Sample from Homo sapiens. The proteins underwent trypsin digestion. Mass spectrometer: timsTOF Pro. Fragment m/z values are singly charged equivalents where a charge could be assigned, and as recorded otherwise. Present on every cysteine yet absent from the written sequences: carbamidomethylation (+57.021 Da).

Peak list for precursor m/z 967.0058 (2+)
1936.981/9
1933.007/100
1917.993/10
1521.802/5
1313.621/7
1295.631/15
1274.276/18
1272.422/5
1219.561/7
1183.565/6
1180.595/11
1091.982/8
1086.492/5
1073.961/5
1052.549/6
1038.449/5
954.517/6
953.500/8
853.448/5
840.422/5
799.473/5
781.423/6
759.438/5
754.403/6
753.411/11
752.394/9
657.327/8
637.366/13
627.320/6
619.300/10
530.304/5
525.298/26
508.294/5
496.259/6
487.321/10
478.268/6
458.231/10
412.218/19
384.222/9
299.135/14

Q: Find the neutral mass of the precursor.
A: 1931.997 Da, which is the difference m/z − 1.00728 multiplied by 2.

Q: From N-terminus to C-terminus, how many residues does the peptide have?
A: The peptide has 17 residues.

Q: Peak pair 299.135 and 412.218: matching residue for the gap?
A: The gap comes to 113.083. The residue that fits is leucine or isoleucine (L/I), residue mass 113.084.

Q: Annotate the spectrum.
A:
- y5, 637.366
- y6, 752.394
- y9, 1052.549
- y10, 1180.595
- y11, 1295.631
- y13, 1521.802
- b3, 299.135
- b4, 412.218
- b5, 525.298
- b7, 753.411
- a4, 384.222
- parent, 1933.007

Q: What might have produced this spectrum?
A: PSNLLLDQSNVDITTFR
Est. probability: 99%